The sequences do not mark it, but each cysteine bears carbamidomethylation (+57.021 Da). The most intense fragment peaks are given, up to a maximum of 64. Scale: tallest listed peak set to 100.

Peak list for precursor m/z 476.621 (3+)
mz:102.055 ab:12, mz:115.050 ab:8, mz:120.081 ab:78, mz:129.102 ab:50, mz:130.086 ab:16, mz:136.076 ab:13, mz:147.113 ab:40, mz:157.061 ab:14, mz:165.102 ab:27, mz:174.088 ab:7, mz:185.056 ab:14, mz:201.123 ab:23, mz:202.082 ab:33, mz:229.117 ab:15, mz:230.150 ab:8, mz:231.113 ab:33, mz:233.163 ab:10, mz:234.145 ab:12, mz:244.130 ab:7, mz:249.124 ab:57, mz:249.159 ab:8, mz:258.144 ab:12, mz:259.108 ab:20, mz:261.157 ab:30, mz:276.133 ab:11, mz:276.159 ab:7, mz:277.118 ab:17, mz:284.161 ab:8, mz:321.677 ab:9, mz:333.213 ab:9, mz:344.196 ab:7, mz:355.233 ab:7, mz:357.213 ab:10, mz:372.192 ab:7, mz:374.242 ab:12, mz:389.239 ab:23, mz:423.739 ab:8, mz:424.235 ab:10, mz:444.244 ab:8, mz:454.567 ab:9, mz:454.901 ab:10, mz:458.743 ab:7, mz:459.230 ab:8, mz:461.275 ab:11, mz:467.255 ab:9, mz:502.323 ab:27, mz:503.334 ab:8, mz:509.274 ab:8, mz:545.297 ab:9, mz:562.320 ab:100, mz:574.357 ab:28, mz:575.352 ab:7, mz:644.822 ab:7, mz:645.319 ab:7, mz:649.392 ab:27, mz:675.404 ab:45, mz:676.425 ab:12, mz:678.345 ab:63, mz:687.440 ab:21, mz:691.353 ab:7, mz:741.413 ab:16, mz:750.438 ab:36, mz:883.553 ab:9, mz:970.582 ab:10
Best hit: VETKSPVILQVSK, 99%
PTMs: none | Cleavages seen: 10 of 12 | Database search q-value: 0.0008 | Residues whose order the peaks leave open: V1-E2, T3-K4
Fragment assignments:
102.055: Imm-E
129.102: y1-H2O+
130.086: y1-NH3+
147.113: y1+
201.123: a2+
229.117: b2+
234.145: y2+
321.677: b6++
333.213: y3+
444.244: y4-NH3+
461.275: y4+
545.297: b5+
574.357: y5+
687.440: y6+
741.413: b7+
883.553: y8+
970.582: y9+

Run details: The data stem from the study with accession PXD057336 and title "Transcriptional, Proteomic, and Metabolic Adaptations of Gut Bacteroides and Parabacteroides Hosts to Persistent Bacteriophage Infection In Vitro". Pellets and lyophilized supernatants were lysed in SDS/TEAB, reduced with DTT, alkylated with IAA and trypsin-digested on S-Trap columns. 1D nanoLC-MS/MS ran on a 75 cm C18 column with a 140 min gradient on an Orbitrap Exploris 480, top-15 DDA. Protein digestion was performed with trypsin. Fragmentation by HCD; spectra measured on Orbitrap Exploris 480.